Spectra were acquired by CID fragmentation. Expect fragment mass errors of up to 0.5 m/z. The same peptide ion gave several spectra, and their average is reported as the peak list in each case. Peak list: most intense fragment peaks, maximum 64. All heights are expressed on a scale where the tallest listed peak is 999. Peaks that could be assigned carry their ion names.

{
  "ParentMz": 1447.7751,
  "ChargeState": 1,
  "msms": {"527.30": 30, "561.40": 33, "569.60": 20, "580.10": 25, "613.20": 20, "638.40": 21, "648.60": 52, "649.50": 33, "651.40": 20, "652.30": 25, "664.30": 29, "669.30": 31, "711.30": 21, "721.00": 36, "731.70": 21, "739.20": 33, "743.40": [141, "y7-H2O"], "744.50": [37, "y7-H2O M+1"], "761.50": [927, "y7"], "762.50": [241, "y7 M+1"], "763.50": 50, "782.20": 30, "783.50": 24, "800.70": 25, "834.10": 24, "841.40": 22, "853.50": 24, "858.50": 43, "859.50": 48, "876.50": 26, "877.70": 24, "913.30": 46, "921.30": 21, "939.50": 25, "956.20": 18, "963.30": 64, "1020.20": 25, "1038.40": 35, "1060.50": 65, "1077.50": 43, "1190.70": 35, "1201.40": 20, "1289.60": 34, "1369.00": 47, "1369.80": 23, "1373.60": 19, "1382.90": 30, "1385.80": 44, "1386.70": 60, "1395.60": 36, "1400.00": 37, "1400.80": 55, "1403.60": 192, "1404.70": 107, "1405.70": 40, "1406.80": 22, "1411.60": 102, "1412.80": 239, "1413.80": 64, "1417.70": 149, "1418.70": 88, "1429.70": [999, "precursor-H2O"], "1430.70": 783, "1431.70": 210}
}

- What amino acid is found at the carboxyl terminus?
  Arginine, i.e. R.

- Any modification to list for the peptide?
  Modifications to report: none.

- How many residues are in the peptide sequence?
  14 residues long.

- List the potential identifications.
  GTVLNSDISSVISR - 99%